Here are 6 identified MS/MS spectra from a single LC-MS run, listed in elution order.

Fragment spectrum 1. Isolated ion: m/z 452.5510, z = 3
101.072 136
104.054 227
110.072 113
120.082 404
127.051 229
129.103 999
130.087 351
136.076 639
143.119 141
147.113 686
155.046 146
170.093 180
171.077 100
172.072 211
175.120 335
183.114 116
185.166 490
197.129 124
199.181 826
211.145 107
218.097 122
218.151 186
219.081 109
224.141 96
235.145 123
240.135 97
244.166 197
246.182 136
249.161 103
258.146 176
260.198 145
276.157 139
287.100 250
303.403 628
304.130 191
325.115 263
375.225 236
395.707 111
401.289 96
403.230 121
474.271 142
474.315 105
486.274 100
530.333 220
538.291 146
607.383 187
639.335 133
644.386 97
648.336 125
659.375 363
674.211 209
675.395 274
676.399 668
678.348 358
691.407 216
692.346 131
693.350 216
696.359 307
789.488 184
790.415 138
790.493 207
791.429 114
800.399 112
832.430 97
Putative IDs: {"GNDMQIGTYVEK via the M+1 peak": "99%"}
Assigned peaks: 147.11 = y(1), 276.16 = y(2), 375.23 = y(3), 538.29 = y(4), 639.34 = y(5), 696.36 = y(6), 172.07 = b(2), 287.10 = b(3), 129.10 = y(1)-H2O, 130.09 = y(1)-NH3, 258.15 = y(2)-H2O, 678.35 = y(6)-H2O, 791.43 = y(7)-H2O, 155.05 = b(2)-NH3, 101.07 = Imm-Q, 104.05 = Imm-M, 136.08 = Imm-Y

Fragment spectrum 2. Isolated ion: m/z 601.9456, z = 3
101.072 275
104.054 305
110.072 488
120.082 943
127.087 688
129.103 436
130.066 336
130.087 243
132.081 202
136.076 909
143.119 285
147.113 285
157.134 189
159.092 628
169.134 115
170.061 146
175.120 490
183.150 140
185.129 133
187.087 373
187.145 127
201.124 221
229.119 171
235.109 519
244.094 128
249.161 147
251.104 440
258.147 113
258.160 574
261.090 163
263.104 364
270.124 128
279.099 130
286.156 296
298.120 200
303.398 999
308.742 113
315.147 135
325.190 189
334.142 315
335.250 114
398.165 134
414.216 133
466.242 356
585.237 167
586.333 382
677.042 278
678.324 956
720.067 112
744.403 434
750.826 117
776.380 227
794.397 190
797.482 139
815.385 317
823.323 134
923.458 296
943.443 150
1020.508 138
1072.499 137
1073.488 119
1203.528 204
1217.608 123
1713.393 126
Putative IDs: {"VWQWMEQHPDYQR via the M+1 peak": "99%"}
Assigned peaks: 175.12 = y(1), 466.24 = y(3), 678.32 = y(5), 815.39 = y(6), 943.44 = y(7), 1203.53 = y(9), 286.16 = b(2), 414.22 = b(3), 750.83 = b(11)²⁺, 258.16 = a(2), 101.07 = Imm-Q, 104.05 = Imm-M, 110.07 = Imm-H, 136.08 = Imm-Y, 159.09 = Imm-W

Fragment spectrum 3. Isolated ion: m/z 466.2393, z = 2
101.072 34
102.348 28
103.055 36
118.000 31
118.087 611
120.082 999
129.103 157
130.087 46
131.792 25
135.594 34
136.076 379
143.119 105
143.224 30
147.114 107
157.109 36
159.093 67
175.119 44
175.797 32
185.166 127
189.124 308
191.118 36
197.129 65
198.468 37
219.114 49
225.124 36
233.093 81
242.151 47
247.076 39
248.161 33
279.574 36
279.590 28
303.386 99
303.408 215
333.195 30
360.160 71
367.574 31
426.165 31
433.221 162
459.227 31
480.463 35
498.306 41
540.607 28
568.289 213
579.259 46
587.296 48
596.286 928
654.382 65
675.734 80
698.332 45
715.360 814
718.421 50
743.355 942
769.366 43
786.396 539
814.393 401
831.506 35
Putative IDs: {"REFYFAV": "85%"}
Assigned peaks: 118.09 = y(1), 189.12 = y(2), 433.22 = b(3), 596.29 = b(4), 743.36 = b(5), 814.39 = b(6), 579.26 = b(4)-NH3, 568.29 = a(4), 715.36 = a(5), 786.40 = a(6), 191.12 = int. FA-CO, 219.11 = int. FA, 120.08 = Imm-F, 136.08 = Imm-Y

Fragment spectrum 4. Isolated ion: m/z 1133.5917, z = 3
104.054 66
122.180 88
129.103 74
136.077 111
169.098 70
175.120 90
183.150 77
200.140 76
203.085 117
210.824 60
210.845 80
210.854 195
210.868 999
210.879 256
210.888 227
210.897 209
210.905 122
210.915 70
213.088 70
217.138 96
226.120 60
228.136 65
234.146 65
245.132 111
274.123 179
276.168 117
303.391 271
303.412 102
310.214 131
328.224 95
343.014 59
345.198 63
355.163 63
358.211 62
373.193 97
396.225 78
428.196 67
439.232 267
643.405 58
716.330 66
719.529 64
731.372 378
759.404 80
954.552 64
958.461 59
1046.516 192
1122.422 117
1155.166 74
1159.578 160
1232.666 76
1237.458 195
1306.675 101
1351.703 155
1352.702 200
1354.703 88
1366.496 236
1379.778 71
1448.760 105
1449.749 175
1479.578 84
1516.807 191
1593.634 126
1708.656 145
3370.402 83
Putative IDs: {"MAAVVDEVEKSPQTPAVQPIFITVDPERDSK via the M+2 peak": "90%"}
Assigned peaks: 234.15 = y(2), 731.37 = y(6), 1046.52 = y(9), 1306.68 = y(11), 1516.81 = y(13), 203.09 = b(2), 274.12 = b(3), 373.19 = b(4), 716.33 = b(7), 1159.58 = b(11), 129.10 = y(1)-H2O, 345.20 = a(4), 104.05 = Imm-M

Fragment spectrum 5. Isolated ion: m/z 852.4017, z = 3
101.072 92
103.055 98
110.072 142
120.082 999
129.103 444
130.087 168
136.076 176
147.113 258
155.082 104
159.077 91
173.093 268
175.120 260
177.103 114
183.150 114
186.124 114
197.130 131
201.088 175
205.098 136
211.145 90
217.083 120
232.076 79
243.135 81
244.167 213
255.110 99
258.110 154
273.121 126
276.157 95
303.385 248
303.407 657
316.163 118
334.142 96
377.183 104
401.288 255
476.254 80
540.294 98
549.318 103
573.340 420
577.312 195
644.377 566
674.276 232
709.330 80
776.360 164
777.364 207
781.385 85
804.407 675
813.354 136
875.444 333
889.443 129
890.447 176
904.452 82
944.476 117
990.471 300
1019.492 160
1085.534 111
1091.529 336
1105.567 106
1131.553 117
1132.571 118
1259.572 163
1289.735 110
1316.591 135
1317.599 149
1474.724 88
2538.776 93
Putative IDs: {"AEGFVFGHVADEGFTDAC(+57.02)AGDLLR via the M+1 peak": "99%"}
Assigned peaks: 175.12 = y(1), 401.29 = y(3), 573.34 = y(5), 644.38 = y(6), 804.41 = y(7), 875.44 = y(8), 990.47 = y(9), 1091.53 = y(10), 201.09 = b(2), 258.11 = b(3), 944.48 = b(9), 1259.57 = b(12), 1316.59 = b(13), 173.09 = a(2), 177.10 = int. GF-CO, 205.10 = int. GF, 217.08 = int. TD, 232.08 = int. AC(+57.02), 334.14 = int. EGF, 110.07 = Imm-H, 120.08 = Imm-F, 1317.60 = b(13) iso1

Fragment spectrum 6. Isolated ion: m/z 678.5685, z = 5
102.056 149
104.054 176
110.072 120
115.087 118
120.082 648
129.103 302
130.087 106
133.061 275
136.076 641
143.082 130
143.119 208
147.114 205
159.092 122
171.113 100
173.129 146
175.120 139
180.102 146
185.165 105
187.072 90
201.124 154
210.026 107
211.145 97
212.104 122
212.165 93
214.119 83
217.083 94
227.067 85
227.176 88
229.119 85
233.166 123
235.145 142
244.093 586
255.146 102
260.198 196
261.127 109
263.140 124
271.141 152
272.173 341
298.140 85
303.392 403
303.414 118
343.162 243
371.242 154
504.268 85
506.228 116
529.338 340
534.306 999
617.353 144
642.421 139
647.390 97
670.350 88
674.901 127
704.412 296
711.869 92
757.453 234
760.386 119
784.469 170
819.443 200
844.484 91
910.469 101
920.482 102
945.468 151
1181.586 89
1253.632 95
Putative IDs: {"AALDAAGLKGEQVDTVIVGNVIASSSTDGIYVPR via the M+2 peak": "85%"}
Assigned peaks: 175.12 = y(1), 272.17 = y(2), 371.24 = y(3), 534.31 = y(4), 647.39 = y(5), 704.41 = y(6), 819.44 = y(7), 920.48 = y(8), 504.27 = y(9)²⁺, 1181.59 = y(11), 143.08 = b(2), 670.35 = b(14)²⁺, 255.15 = y(2)-NH3, 711.87 = b(15)-H2O²⁺, 115.09 = a(2), 271.14 = int. VGN, 343.16 = int. QVD, 102.06 = Imm-E, 136.08 = Imm-Y

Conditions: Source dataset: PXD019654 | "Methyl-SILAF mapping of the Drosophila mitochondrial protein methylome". Species: Drosophila melanogaster. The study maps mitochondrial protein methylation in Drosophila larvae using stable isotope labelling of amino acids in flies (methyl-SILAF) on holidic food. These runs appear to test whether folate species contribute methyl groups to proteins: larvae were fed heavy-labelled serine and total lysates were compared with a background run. Enzyme: trypsin. Fragmentation was done with HCD.